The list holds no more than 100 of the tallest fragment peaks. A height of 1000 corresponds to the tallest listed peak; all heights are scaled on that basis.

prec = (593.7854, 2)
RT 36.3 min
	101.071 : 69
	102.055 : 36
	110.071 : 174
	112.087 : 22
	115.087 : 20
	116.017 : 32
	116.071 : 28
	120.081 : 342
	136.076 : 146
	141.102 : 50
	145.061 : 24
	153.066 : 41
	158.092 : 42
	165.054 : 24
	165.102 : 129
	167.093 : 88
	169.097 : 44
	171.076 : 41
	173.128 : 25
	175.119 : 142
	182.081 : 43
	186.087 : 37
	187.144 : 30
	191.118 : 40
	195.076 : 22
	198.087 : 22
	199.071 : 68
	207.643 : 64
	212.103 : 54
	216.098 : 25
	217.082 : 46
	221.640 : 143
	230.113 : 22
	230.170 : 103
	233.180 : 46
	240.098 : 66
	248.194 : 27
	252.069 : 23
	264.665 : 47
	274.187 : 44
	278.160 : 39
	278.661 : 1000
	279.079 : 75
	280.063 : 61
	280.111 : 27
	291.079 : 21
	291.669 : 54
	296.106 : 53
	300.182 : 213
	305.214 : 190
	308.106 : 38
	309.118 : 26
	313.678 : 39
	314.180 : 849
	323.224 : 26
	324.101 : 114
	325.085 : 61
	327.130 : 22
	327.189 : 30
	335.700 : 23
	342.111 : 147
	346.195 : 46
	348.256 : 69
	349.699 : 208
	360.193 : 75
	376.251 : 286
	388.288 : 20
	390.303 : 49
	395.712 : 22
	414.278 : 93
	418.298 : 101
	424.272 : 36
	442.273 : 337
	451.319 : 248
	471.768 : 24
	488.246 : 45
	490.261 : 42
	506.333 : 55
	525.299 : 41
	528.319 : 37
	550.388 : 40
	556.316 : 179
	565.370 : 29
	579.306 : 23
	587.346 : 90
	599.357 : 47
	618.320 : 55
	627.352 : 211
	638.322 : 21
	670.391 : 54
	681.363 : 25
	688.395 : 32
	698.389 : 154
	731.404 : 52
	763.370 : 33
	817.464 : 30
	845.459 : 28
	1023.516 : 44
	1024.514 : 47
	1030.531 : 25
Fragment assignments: 182.081 = y1 +Y | 342.111 = y2 +C(+57.02) | 442.273 = b1 +(+304.21)-H | 556.316 = b2 +N | 627.352 = b3 +A | 698.389 = b4 +A | 349.699 = b4++ | 845.459 = b5 +F | 324.101 = y2-H2O | 681.363 = b4-NH3 | 414.278 = a1 | 528.319 = a2 | 599.357 = a3 | 670.391 = a4 | 817.464 = a5 | 110.071 = imm(H) | 120.081 = imm(F) | 136.076 = imm(Y) | 305.214 = cleaved tag
Likeliest peptide: (+304.21)-HNAAFC(+57.02)Y - almost certain, 98%
Modified residues: a TMTpro tag on the N-terminus and carbamidomethylation on C6
Formula: C47[13C]7H76N12[15N]2O14S
Matched intensity: 30%
Cleavages seen: 6 of 6
Protein: Sorbitol dehydrogenase (SORD, Q00796)
Specificity: one end was not made by the enzyme
Stretches of unproven order: none

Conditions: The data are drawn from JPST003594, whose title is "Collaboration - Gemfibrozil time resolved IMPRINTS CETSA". The sample material stems from Homo sapiens. The sample: strain: PC3; fraction: 7. The proteins had been digested by trypsin. The spectra come from Q Exactive, and fragmentation was by HCD.